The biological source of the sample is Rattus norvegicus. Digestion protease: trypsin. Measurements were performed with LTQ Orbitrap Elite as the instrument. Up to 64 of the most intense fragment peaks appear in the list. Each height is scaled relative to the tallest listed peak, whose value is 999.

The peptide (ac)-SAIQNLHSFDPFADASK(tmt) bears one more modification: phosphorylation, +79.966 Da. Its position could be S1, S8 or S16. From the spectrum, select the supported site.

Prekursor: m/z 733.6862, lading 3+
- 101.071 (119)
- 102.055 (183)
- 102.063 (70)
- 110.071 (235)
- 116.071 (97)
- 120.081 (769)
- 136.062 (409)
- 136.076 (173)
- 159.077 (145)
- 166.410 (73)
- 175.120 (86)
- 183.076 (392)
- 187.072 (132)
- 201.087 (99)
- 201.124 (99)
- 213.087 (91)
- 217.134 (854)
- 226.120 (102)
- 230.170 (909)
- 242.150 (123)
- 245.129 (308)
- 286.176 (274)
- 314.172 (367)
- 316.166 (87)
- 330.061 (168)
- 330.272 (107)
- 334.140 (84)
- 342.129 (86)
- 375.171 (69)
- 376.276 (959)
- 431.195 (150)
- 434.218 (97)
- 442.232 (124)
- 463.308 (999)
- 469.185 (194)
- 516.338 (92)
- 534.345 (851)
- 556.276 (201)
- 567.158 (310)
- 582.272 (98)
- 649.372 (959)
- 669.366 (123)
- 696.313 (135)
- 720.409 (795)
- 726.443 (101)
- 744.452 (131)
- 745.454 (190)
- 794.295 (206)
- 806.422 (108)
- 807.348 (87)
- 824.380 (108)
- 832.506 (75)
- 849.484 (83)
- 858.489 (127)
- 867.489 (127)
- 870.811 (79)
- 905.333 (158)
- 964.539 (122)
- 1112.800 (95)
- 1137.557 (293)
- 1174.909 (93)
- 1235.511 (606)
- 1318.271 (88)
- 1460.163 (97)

Judged by b3 at 314.172, b4 at 442.232 and b5 at 556.276, the fit is to S8 and not to S1. Judged by y2 at 463.308, y3 at 534.345 and y4 at 649.372, the fit is to S8 and not to S16. It sits on S8: (ac)-SAIQNLHS(ph)FDPFADASK(tmt).

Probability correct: 99%
Fragment ions:
Q immonium 101.07
a1 102.06
H immonium 110.07
F immonium 120.08
internal AS 159.08
b2-H2O 183.08
internal AD 187.07
b2 201.09
internal DP 213.09
internal PF-CO 217.13
cleaved tag 230.17
internal IQ 242.15
internal PF 245.13
a3 286.18
b3 314.17
internal PFA 316.17
internal FAD 334.14
y1 376.28
internal DPFA 431.20
b4 442.23
y2 463.31
y3-H2O 516.34
y3 534.35
b5 556.28
internal HS(ph)FD 567.16
y4 649.37
b6 669.37
y5 720.41
b7 806.42
y6 867.49
y7 964.54
b10 1235.51